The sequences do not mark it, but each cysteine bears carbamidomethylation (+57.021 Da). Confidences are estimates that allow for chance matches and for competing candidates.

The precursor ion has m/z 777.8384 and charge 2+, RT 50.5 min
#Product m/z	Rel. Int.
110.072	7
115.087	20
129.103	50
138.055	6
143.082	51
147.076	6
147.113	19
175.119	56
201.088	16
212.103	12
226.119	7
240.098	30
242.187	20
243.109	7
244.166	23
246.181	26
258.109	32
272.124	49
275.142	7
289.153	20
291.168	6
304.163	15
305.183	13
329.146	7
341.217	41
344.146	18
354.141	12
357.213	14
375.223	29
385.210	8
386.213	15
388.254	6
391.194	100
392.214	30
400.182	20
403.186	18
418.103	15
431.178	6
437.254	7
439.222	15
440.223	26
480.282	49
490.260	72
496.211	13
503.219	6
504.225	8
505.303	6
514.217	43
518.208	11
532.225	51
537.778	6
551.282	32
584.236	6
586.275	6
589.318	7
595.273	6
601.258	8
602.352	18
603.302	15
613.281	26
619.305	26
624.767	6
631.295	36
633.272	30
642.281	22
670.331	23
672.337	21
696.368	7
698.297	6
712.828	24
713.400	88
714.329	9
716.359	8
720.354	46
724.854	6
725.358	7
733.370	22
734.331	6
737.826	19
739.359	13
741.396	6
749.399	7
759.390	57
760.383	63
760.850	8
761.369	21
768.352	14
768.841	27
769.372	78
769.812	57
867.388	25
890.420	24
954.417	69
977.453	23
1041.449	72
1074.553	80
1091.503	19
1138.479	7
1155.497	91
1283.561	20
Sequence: AAEQNSSM(ox)TEVSER (confident)
Mods: oxidation on M8
Error: -0.3 ppm
Bonds covered: 12 of 13
Precursor neutral mass: 1553.662 Da
Fragment assignments:
y1+ 175.119
y2+ 304.163
y3+ 391.194
y4+ 490.260
y5+ 619.305
y6+ 720.354
y7+ 867.388
y8+ 954.417
y9+ 1041.449
y10+ 1155.497
y11+ 1283.561
y11++ 642.281
b2+ 143.082
b3+ 272.124
b4+ 400.182
b6+ 601.258
y8-CH4SO+ 890.420
y9-CH4SO+ 977.453
y10-CH4SO+ 1091.503
y10-NH3+ 1138.479
y11-H2O++ 633.272
b5-H2O+ 496.211
b6-NH3+ 584.236
a2+ 115.087
precursor-H2O++ 768.841
int AEQ 329.146

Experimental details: Recorded for this sample: organism: Synechococcus; treatment: cyanophage infection. The sample was digested using trypsin. Instrument used: Q Exactive. Fragmentation used: HCD.